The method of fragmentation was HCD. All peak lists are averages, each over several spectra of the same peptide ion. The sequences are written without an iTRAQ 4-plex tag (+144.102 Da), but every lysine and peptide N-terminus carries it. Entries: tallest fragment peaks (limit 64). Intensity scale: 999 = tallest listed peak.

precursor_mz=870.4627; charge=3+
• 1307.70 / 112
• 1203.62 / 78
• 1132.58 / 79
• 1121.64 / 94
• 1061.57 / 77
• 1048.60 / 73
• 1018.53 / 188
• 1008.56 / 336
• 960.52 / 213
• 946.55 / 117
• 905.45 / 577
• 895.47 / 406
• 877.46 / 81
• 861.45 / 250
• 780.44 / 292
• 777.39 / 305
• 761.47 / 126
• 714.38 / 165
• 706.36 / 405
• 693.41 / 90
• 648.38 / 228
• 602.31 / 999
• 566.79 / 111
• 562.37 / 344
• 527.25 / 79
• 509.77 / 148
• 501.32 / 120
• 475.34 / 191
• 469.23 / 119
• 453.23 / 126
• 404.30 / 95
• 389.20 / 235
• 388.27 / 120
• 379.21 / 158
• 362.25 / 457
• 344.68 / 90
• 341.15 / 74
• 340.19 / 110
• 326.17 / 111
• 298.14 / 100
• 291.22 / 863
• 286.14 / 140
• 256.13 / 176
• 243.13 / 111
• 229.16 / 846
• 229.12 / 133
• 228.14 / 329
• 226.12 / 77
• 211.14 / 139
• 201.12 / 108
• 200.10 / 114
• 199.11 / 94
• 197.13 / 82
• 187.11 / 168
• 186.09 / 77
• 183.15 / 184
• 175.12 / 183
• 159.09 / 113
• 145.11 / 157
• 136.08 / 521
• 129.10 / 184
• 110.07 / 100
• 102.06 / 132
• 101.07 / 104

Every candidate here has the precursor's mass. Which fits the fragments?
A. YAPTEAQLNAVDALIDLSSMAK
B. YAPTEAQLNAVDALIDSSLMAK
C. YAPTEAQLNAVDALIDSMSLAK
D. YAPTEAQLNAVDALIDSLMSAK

C, peptide YAPTEAQLNAVDALIDSMSLAK.

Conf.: confident, 99%
Peak annotations:
101.07  immonium Q
102.06  immonium E
136.08  immonium Y
145.11  tag ion
186.09  internal NA
199.11  internal PT
200.10  internal AQ
201.12  internal SL
228.14  internal LN
229.12  internal ID
286.14  internal AVD
291.22  y1
362.25  y2
379.21  b2
475.34  y3
527.25  internal PTEAQ
562.37  y4
693.41  y5
706.36  b5
777.39  b6
780.44  y6
877.46  y7-18
895.47  y7
905.45  b7
1008.56  y8
1018.53  b8
1121.64  y9
1132.58  b9
1203.62  b10
1307.70  y11